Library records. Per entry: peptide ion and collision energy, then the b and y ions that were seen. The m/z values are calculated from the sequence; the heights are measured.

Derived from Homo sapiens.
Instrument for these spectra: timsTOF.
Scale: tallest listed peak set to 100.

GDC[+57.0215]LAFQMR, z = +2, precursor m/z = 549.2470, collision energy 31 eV
    333.086=36% <b3+>
    434.218=27% <y3+>
    446.170=39% <b4+>
    517.208=16% <b5+>
    581.286=79% <y4+>
    652.324=100% <y5+>
    664.276=4% <b6+>
    765.408=35% <y6+>
    925.438=15% <y7+>

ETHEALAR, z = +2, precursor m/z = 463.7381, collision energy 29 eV
    359.240=47% <y3+>
    430.277=100% <y4+>
    497.199=36% <b4+>
    568.236=37% <b5+>
    681.320=36% <b6+>
    752.357=30% <b7+>

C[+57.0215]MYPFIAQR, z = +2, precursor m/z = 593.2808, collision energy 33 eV
    303.178=67% <y2+>
    374.215=94% <y3+>
    487.299=19% <y4+>
    634.367=100% <y5+>
    731.420=77% <y6+>
    894.483=60% <y7+>
    1025.524=49% <y8+>

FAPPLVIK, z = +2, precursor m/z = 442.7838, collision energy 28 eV
    260.197=22% <y2+>
    359.265=38% <y3+>
    472.349=20% <y4+>
    569.402=69% <y5+>
    666.455=100% <y6+>
    737.492=46% <y7+>
    738.455=19% <b7+>

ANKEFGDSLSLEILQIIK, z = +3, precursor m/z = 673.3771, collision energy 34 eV
    260.197=37% <y2+>
    373.281=35% <y3+>
    443.225=31% <b4+>
    485.321=37% <y8++>
    501.340=100% <y4+>
    590.293=48% <b5+>
    614.424=53% <y5+>
    646.312=46% <b12++>
    702.854=37% <b13++>
    727.508=53% <y6+>
    762.342=13% <b7+>
    823.425=36% <b15++>
    849.374=65% <b8+>
    856.550=77% <y7+>
    962.458=28% <b9+>
    969.634=32% <y8+>
    1049.490=60% <b10+>
    1056.666=28% <y9+>
    1162.574=18% <b11+>
    1169.750=34% <y10+>

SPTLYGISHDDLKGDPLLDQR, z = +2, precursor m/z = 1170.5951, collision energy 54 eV
    303.178=84% <y2+>
    399.224=38% <b4+>
    619.309=28% <b6+>
    732.393=48% <b7+>
    741.425=100% <y6+>
    819.425=36% <b8+>
    1071.510=29% <b10+>
    1154.653=42% <y10+>
    1186.537=16% <b11+>
    1269.680=31% <y11+>
    1299.622=63% <b12+>

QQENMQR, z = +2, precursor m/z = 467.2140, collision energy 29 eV
    303.178=41% <y2+>
    434.218=23% <y3+>
    548.261=54% <y4+>
    677.304=100% <y5+>
    759.309=41% <b6+>
    805.362=34% <y6+>

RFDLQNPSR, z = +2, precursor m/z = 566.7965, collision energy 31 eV
    304.177=86% <b2+>
    359.204=75% <y3+>
    419.204=86% <b3+>
    473.247=100% <y4+>
    532.288=66% <b4+>
    601.305=53% <y5+>
    660.346=68% <b5+>
    714.389=70% <y6+>
    774.389=66% <b6+>
    829.416=28% <y7+>
    871.442=8% <b7+>
    958.474=41% <b8+>
    976.485=68% <y8+>

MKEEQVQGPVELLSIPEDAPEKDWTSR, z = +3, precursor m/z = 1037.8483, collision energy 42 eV
    363.199=49% <y3+>
    389.185=28% <b3+>
    509.751=27% <y8++>
    518.228=26% <b4+>
    545.270=41% <y9++>
    602.783=100% <y10++>
    646.286=43% <b5+>
    684.845=43% <b12++>
    715.831=34% <y12++>
    741.387=40% <b13++>
    772.373=38% <y13++>
    1018.495=35% <y8+>
    1043.029=21% <y18++>
    1091.555=76% <y19++>
    1120.066=38% <y20++>
    1184.095=32% <y21++>

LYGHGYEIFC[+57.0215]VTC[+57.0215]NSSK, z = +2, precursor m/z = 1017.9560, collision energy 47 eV
    435.220=31% <y4+>
    471.235=100% <b4+>
    691.320=26% <b6+>
    696.298=53% <y6+>
    795.367=87% <y7+>
    820.362=37% <b7+>
    933.446=40% <b8+>
    1080.515=74% <b9+>
    1564.677=60% <y13+>

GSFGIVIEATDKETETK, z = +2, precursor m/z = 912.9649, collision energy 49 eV
    462.235=67% <b5+>
    561.303=25% <b6+>
    607.293=60% <y5+>
    674.387=83% <b7+>
    803.430=71% <b8+>
    850.415=31% <y7+>
    951.463=72% <y8+>
    1022.500=37% <y9+>
    1151.543=100% <y10+>
    1264.627=44% <y11+>
    1363.695=19% <y12+>